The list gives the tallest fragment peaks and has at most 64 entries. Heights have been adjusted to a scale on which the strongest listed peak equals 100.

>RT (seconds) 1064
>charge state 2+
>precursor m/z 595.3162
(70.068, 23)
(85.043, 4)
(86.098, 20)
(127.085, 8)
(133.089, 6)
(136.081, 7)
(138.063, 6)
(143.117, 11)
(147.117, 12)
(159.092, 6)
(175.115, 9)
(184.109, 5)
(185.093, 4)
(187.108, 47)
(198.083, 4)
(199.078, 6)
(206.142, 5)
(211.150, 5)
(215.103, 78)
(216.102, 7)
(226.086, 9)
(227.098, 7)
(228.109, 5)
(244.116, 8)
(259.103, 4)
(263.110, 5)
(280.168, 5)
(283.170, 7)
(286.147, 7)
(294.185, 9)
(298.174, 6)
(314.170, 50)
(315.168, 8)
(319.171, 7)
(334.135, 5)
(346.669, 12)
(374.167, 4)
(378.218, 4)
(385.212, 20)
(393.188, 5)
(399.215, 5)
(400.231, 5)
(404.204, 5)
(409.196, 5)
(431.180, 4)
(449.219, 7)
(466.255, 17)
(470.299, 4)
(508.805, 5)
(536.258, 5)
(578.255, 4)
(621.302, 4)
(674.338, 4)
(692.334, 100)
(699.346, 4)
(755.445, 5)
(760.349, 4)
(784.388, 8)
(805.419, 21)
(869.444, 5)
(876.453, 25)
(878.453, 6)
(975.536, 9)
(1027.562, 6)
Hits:
1. DVVAIPEFGSR (99%)
Molecular formula: C53H84N14O17
Theoretical neutral mass: 1188.6139 Da
Precursor error: +3.3 ppm
Intensity explained: 63%
Bond coverage: 6 of 10
From protein: Uncharacterized protein LOC102655422 (LOC102655422, A0A7M7SS01)
Protein's organism: Apis mellifera
Assigned peaks:
175.12 → y1
319.17 → y3
692.33 → y6
346.67 → y6^2+
805.42 → y7
876.45 → y8
975.54 → y9
215.10 → b2
314.17 → b3
385.21 → b4
449.22 → y4-NH3
578.26 → y5-NH3
674.34 → y6-H2O
187.11 → a2
227.10 → int PE
334.14 → int EFG
374.17 → int PEF
70.07 → immonium P
86.10 → immonium L/I
315.17 → b3 isotope

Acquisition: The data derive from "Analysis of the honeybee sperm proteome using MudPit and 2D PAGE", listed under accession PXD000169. The sample under study is from Apis mellifera. Semen from mature males pooled, sperm pelleted by repeated centrifugation in Hayes solution; trypsin digestion; MudPIT: strong cation exchange then C18 reverse-phase HPLC on Agilent QTOF; 2D PAGE spots on C18 with Agilent ion trap. Experimental condition: material: sperm; time: adult male, 2-3 weeks after emergence; method: MudPIT, strong cation exchange then C18, Agilent QTOF. The digesting enzyme was trypsin.